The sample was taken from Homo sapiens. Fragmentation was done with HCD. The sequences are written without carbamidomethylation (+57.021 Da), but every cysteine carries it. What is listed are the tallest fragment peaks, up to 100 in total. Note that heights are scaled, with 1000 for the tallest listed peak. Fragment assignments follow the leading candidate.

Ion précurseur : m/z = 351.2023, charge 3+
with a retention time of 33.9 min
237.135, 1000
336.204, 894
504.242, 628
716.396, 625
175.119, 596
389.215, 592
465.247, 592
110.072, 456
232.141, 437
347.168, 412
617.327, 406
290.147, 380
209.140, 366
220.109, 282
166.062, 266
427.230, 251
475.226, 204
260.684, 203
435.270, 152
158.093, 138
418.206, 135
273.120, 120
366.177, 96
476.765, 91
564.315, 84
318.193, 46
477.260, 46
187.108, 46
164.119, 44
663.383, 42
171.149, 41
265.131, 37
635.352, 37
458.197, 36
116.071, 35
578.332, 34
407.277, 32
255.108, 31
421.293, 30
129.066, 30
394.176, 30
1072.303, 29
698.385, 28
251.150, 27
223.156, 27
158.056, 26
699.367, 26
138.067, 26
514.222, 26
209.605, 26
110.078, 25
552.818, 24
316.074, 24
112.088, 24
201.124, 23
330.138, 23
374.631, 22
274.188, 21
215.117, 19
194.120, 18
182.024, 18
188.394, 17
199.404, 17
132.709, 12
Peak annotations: y1 +R (175.119) | y2 +D (290.147) | y3 +V (389.215) | y4 +D (504.242) | y5 +I (617.327) | y6 +V (716.396) | y7++ +H (427.230) | y8++ +V (476.765) | b3 +VVH (336.204) | b4 +V (435.270) | b6 +ID (663.383) | y1-NH3 (158.093) | y2-NH3 (273.120) | y6-H2O (698.385) | y6-NH3 (699.367) | b3-H2O (318.193) | a2 (171.149) | a4 (407.277) | VH-CO internal (209.140) | VH internal (237.135) | HVID internal (465.247) | imm. H (110.072) | imm. R-NH3 (112.088)
Candidate: VVHVIDVDR 0.99
Modified residues: none | Chemical formula: C46H78N14O14 | Error: +2.7 ppm | Matched intensity: 71% | Cleavages seen: 8 of 8 | Protein match: Aquaporin-4 (AQP4, P55087) | Position in protein: 298-306 | Protein's organism: Homo sapiens | Residues the ladder does not order: none